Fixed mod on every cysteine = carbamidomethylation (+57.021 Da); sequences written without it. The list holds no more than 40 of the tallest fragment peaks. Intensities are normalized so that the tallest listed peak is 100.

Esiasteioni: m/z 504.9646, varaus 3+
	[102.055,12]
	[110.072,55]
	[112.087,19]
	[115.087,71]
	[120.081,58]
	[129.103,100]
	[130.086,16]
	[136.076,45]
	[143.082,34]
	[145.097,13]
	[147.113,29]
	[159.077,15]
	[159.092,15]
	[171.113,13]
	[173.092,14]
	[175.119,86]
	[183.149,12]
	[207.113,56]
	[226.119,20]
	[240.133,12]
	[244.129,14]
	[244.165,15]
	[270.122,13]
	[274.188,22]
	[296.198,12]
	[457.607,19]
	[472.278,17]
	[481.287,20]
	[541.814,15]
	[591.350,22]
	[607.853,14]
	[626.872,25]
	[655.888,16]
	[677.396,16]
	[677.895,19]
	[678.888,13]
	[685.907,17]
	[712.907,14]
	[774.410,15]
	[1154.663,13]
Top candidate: AATAVRPITGMLRR
Est. probability: 0.90
Mods: none
Chemical formula: C64H117N23O17S
Monoisotopic mass: 1511.8719 Da
Precursor error: +0.1 ppm
Bond coverage: 5 of 13
Species: Neurospora crassa
Observed mass: 1511.872 Da
Ions assigned:
175.119  y1
115.087  a2
143.082  b2
626.872  y11-NH3(2+)
591.350  y10-NH3(2+)
226.119  b3-H2O
481.287  y13(3+)
112.087  imm. R-NH3
457.607  y12(3+)
677.895  y12-NH3(2+) M+1
472.278  y8(2+)
685.907  y12(2+)
677.396  y12-NH3(2+)
541.814  y9-NH3(2+)
712.907  y13-NH3(2+)
244.129  b3

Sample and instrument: The sample was sourced from Neurospora crassa. The sample: strain: FGSC 2489; genotype: wild type; medium: Vogel's salts, pre-grown on 2% sucrose; treatment: D-galacturonic acid + L-rhamnose; dose: 1 mM each; time: 2 minute. Peptides were generated by digestion with trypsin. Instrument | Q Exactive.